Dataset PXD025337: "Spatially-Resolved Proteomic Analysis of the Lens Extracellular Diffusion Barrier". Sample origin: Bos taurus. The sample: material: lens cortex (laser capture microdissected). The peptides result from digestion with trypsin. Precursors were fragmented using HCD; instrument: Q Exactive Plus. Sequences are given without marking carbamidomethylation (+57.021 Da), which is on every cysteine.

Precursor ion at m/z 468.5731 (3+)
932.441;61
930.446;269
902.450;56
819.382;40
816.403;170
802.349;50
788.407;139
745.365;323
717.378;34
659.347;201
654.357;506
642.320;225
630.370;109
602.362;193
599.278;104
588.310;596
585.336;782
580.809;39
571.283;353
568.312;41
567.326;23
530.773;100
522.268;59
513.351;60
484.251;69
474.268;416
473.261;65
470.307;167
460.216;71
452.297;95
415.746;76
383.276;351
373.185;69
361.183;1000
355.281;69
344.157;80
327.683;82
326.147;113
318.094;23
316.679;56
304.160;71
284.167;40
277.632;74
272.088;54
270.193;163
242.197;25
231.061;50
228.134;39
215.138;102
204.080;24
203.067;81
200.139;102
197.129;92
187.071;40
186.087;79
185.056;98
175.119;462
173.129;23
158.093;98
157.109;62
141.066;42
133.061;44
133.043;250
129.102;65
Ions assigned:
mz,ion
133.043,immonium C(cam)
157.109,y1-H2O
158.093,y1-NH3
175.119,y1
185.056,int(SD-H2O)
186.087,int(AN)
187.071,int(GE)
200.139,int(NI-CO)
203.067,int(SD)
228.134,int(NI)
242.197,a2
270.193,b2
284.167,b5-H2O(2+)
304.160,y2
344.157,y3-NH3
355.281,a3
361.183,y3
373.185,b6(2+)
383.276,b3
452.297,b4-H2O
470.307,b4
474.268,y4
522.268,b9(2+)
567.326,b5-H2O
568.312,b5-NH3
571.283,y5-NH3
585.336,b5
588.310,y5
642.320,y6-NH3
659.347,y6
745.365,b6
788.407,a7
802.349,y7-NH3
816.403,b7
819.382,y7
902.450,a8
930.446,b8
Putative peptide: RLLSDCANIGER
Match confidence: 0.99
Matched intensity: 76%
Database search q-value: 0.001
Protein match: Beta-crystallin A2 (CRYBA2, P26444)
Residues: 28-39
Organism: Bos taurus
Order not fixed by the main ion series: R1-L2